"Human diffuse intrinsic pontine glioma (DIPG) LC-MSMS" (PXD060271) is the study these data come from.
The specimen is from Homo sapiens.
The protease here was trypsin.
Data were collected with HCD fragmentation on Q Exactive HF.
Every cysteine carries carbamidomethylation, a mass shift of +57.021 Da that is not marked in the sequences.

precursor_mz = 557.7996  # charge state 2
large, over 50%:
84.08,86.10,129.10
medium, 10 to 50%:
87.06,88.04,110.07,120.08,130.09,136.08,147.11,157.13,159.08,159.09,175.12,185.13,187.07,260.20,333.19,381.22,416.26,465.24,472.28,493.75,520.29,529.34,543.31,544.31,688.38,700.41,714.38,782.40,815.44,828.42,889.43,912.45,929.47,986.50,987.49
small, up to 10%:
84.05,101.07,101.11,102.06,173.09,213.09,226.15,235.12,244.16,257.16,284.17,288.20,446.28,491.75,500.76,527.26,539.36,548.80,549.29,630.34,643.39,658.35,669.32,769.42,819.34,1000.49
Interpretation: KPSGSPDLWK
Match confidence: near certain, 99%
Calculated monoisotopic mass: 1113.5819 Da
Precursor error: +2.5 ppm
Explained intensity: 41%
Cleavages seen: 6 of 9
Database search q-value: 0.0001
Protein match: Chromosome alignment-maintaining phosphoprotein 1 (CHAMP1, Q96JM3)
Species: Homo sapiens
Peaks accounted for:
immonium K-NH3 84.08
immonium L/I 86.10
immonium D 88.04
a1 101.11
y1-H2O 129.10
y1-NH3 130.09
y1 147.11
immonium W 159.09
b2 226.15
y2 333.19
y3 446.28
y9(2+) 493.75
precursor-H2O(2+) 548.80
precursor-NH3(2+) 549.29
y5 658.35
b7 669.32
b8 782.40
y8 889.43
y9 986.50